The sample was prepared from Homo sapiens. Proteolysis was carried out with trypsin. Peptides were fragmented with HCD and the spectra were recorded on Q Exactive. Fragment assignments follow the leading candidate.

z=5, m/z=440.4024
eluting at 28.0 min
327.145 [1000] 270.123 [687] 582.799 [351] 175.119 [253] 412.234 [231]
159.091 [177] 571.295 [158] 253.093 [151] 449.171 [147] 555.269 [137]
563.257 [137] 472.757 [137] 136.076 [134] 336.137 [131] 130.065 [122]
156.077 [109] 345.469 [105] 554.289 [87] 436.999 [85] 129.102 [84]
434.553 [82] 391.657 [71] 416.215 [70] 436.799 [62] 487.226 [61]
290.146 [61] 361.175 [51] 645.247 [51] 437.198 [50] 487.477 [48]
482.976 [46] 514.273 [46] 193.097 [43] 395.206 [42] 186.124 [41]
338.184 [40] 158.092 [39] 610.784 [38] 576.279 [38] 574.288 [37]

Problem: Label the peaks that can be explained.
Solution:
  175.119 y1
  416.215 y6++
  472.757 y7++
  554.289 y8++
  582.799 y9++
  434.553 y10+++
  253.093 b2
  391.657 b6++
  449.171 b7++
  345.469 b8+++
  158.092 y1-NH3
  574.288 y9-NH3++
  436.799 precursor-H2O^5
  436.999 precursor-NH3^5
  136.076 imm(Y)
  437.198 precursor-NH3^5 isotope

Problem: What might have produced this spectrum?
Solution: HN[Deamidated]ERQ[Deamidated]DDHGYISREFHR
Reliability: 95%

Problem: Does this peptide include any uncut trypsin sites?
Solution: Missed cleavage count: 2; located after R4 and R13.

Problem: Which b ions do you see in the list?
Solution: b2, b6, b7 and b8.

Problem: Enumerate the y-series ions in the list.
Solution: y1, y6, y7, y8, y9 and y10.